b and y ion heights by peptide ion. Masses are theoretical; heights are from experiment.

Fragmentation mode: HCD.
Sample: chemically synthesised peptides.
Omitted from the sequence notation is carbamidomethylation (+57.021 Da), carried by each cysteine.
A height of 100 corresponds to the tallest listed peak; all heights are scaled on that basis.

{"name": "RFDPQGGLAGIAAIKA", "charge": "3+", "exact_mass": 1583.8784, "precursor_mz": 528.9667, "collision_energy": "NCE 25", "mz": [218.150, 293.700, 304.177, 322.211, 322.661, 331.234, 351.172, 357.729, 379.683, 402.271, 414.271, 419.204, 436.225, 471.293, 471.743, 473.308, 500.254, 516.257, 556.796, 583.848, 586.392, 592.315, 627.833, 643.414, 644.315, 684.375, 701.337, 714.451, 758.358, 827.535, 871.442, 884.556, 941.578, 942.479, 999.501, 1254.659], "i": [30, 6, 2, 2, 16, 11, 29, 10, 49, 20, 4, 29, 39, 1, 27, 51, 18, 4, 16, 7, 13, 21, 15, 100, 18, 3, 9, 74, 94, 7, 39, 5, 19, 4, 19, 3], "ann": ["y2", "y6++", "b2", "y7++", "b5++", "y3", "b6++", "y8++", "b7++", "y4", "y9++", "b3", "b8++", "y11++", "b9++", "y5", "b10++", "b4", "b11++", "y13++", "y6", "b12++", "b13++", "y7", "b5", "b14++", "b6", "y8", "b7", "y9", "b8", "y10", "y11", "b9", "b10", "b13"]}

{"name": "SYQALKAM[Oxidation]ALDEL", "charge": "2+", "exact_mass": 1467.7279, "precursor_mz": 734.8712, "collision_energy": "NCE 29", "mz": [132.102, 251.103, 261.145, 376.171, 379.161, 450.198, 455.229, 490.747, 563.282, 604.803, 609.824, 691.377, 762.414, 906.460, 980.487, 1090.581, 1093.571, 1208.598, 1218.640], "i": [92, 98, 27, 32, 100, 97, 12, 22, 69, 14, 15, 31, 46, 42, 51, 44, 39, 46, 17], "ann": ["y1", "b2", "y2", "y3", "b3", "b4", "b8++", "b9++", "b5", "b11++", "y11++", "b6", "b7", "y8", "b9", "y10", "b10", "b11", "y11"]}

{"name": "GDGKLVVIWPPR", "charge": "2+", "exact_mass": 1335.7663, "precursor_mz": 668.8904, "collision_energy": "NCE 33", "mz": [173.056, 175.119, 230.077, 272.172, 358.172, 369.224, 471.256, 554.355, 555.304, 582.866, 668.388, 669.393, 767.456, 782.477, 866.525, 968.556, 979.609, 1164.725], "i": [1, 13, 2, 5, 6, 37, 30, 3, 29, 3, 100, 74, 63, 3, 67, 4, 49, 1], "ann": ["b2", "y1", "b3", "y2", "b4", "y3", "b5", "y9++", "y4", "y10++", "y5", "b7", "y6", "b8", "y7", "b9", "y8", "y10"]}

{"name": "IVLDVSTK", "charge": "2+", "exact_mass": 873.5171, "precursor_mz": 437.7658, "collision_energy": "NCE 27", "mz": [147.113, 213.160, 248.160, 335.193, 434.261, 549.288, 662.372, 761.440], "i": [2, 27, 4, 8, 15, 14, 100, 24], "ann": ["y1", "b2", "y2", "y3", "y4", "y5", "y6", "y7"]}

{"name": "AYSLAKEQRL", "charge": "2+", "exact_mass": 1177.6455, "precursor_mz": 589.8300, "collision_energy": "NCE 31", "mz": [132.102, 235.108, 288.203, 322.140, 337.203, 372.722, 416.262, 429.264, 435.224, 472.780, 506.261, 524.283, 545.304, 554.311, 673.399, 744.436, 763.398, 857.520, 944.552], "i": [4, 38, 7, 46, 5, 14, 30, 20, 9, 100, 4, 20, 41, 41, 59, 82, 11, 30, 68], "ann": ["y1", "b2", "y2", "b3", "y5++", "y6++", "y3", "y7++", "b4", "y8++", "b5", "b9++", "y4", "y9++", "y5", "y6", "b7", "y7", "y8"]}

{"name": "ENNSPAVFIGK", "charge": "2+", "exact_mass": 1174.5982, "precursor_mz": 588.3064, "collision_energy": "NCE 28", "mz": [147.113, 204.134, 244.093, 317.218, 358.136, 366.226, 409.742, 445.168, 464.287, 563.355, 634.392, 712.326, 731.445, 818.477, 932.520], "i": [4, 33, 14, 15, 6, 13, 3, 6, 43, 10, 10, 2, 100, 24, 21], "ann": ["y1", "y2", "b2", "y3", "b3", "y7++", "y8++", "b4", "y4", "y5", "y6", "b7", "y7", "y8", "y9"]}

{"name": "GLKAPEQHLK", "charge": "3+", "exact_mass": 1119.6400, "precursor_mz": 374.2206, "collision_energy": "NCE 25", "mz": [147.113, 171.113, 199.132, 234.152, 260.197, 263.161, 298.674, 299.208, 370.245, 376.208, 397.256, 411.727, 431.233, 467.298, 475.775, 487.775, 525.314, 532.317, 596.340, 654.357, 724.399, 751.410, 822.447], "i": [20, 21, 6, 4, 18, 10, 4, 4, 43, 97, 25, 52, 12, 7, 100, 4, 17, 2, 10, 12, 5, 43, 14], "ann": ["y1", "b2", "y3++", "b5++", "y2", "y4++", "b6++", "b3", "b4", "y6++", "y3", "y7++", "b8++", "b5", "y8++", "b9++", "y4", "y9++", "b6", "y5", "b7", "y6", "y7"]}

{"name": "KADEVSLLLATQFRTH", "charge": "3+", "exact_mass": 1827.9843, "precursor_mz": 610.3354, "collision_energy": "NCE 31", "mz": [129.066, 156.077, 200.139, 257.124, 280.651, 315.166, 344.680, 372.200, 395.204, 413.226, 428.742, 430.722, 485.284, 487.264, 520.803, 543.277, 543.806, 560.294, 571.327, 630.309, 643.864, 688.353, 693.399, 743.393, 789.400, 815.433, 837.465, 850.952, 856.477, 860.437, 969.562, 973.521, 1040.599, 1086.605], "i": [1, 100, 4, 4, 2, 3, 4, 2, 18, 7, 7, 13, 4, 9, 1, 6, 3, 26, 2, 9, 3, 20, 2, 37, 41, 4, 4, 3, 37, 36, 7, 14, 3, 4], "ann": ["y2++", "y1", "b2", "y2", "y4++", "b3", "y5++", "b7++", "y6++", "y3", "b8++", "y7++", "b9++", "y8++", "b10++", "b5", "y9++", "y4", "b11++", "b6", "y11++", "y5", "y12++", "b7", "y6", "y14++", "b15++", "y15++", "b8", "y7", "b9", "y8", "b10", "y9"]}

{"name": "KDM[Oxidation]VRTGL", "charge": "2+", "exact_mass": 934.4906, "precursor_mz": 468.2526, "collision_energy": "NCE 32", "mz": [132.102, 189.123, 244.129, 290.171, 391.165, 402.705, 446.272, 545.341, 692.376, 807.403], "i": [7, 7, 7, 5, 2, 5, 16, 25, 40, 100], "ann": ["y1", "y2", "b2", "y3", "b3", "b7++", "y4", "y5", "y6", "y7"]}

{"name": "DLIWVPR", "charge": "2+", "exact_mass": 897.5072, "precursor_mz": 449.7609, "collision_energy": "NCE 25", "mz": [175.119, 229.118, 272.172, 279.163, 335.705, 342.202, 371.240, 528.282, 557.319, 670.404], "i": [2, 39, 11, 1, 16, 8, 23, 2, 100, 33], "ann": ["y1", "b2", "y2", "y4++", "y5++", "b3", "y3", "b4", "y4", "y5"]}

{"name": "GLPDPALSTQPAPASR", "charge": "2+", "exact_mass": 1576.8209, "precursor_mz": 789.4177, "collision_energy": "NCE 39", "mz": [171.113, 175.119, 262.151, 268.166, 333.188, 430.241, 501.278, 551.282, 598.331, 726.389, 827.437, 914.469, 1027.553, 1098.590, 1195.643, 1310.670, 1407.723], "i": [4, 16, 4, 1, 2, 33, 7, 1, 100, 17, 33, 77, 33, 17, 51, 5, 3], "ann": ["b2", "y1", "y2", "b3", "y3", "y4", "y5", "b6", "y6", "y7", "y8", "y9", "y10", "y11", "y12", "y13", "y14"]}